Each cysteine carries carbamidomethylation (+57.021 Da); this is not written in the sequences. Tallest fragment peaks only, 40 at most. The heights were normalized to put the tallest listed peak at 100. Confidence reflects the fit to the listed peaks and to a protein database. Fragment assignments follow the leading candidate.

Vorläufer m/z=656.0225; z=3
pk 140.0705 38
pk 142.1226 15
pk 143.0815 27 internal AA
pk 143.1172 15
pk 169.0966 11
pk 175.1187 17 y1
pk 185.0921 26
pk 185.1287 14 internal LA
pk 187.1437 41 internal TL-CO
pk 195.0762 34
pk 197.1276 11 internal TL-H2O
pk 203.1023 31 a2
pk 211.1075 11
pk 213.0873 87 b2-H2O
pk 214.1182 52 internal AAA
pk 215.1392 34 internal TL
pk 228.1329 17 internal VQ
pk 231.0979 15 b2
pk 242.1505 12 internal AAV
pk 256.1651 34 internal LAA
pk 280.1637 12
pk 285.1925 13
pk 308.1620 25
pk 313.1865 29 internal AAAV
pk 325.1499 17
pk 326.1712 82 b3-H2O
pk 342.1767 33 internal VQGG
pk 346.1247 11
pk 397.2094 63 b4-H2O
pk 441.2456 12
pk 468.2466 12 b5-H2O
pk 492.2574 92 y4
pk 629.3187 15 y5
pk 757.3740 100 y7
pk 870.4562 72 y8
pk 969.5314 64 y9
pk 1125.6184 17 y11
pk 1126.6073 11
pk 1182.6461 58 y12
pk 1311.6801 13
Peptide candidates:
1. ETLAAAVQGGVVIGAHPGYR: 90%
Mods: none | Molecular formula: C87H140N26O26 | Calculated mass: 1965.0432 Da | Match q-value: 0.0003 | Neutral mass: 1965.046 Da | Order not shown by the fragments: E1-T2, L3-Q8, G10-V11, G14-A15, P17-Y19

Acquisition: Taxonomy: Microbacterium sp. Peptides were produced with trypsin as the protease. The instrument used was Q Exactive HF.